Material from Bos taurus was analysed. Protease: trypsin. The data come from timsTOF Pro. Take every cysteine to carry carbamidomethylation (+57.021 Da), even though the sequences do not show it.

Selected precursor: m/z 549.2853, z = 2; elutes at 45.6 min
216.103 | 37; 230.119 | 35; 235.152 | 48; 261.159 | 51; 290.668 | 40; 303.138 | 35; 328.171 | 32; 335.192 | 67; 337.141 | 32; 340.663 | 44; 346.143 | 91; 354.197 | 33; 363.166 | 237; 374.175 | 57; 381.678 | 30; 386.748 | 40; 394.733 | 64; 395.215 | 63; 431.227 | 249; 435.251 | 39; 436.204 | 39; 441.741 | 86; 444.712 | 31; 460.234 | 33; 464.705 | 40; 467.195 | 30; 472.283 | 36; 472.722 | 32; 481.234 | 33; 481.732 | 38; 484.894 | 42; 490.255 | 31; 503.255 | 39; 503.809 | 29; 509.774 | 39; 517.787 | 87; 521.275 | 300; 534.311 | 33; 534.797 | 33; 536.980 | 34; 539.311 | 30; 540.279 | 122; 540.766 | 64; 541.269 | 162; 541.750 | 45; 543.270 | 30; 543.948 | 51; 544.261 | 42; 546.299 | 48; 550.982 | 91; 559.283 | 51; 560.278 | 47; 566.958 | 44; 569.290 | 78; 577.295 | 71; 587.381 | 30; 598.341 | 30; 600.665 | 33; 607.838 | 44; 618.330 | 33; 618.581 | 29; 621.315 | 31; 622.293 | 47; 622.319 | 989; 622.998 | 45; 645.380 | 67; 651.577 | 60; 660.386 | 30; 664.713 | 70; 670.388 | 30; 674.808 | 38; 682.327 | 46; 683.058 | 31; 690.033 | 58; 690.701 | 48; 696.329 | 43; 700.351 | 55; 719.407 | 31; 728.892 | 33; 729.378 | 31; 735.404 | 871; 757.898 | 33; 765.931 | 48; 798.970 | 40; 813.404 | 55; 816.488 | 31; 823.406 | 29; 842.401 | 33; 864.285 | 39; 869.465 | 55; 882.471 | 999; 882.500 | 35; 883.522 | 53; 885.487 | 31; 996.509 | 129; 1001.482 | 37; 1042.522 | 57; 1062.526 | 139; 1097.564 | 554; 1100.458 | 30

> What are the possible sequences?
TNFLTWTSK [firm]

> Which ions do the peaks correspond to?
mz,ion
335.19,y(3)+ +TSK
521.28,y(4)+ +W
622.32,y(5)+ +T
735.40,y(6)+ +L
882.47,y(7)+ +F
441.74,y(7)++
996.51,y(8)+ +N
363.17,b(3)+ +TNF
577.30,b(5)+ +LT
346.14,b(3)-NH3+
559.28,b(5)-H2O+
540.28,precursor-H2O++
540.77,precursor-NH3++
1097.56,precursor+
261.16,int FL

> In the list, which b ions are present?
b3 and b5.

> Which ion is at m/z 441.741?
m/z 441.741 represents y(7)++, namely the last 7 residues (FLTWTSK), charge 2+.

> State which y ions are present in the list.
y3, y4, y5, y6, y7 and y8.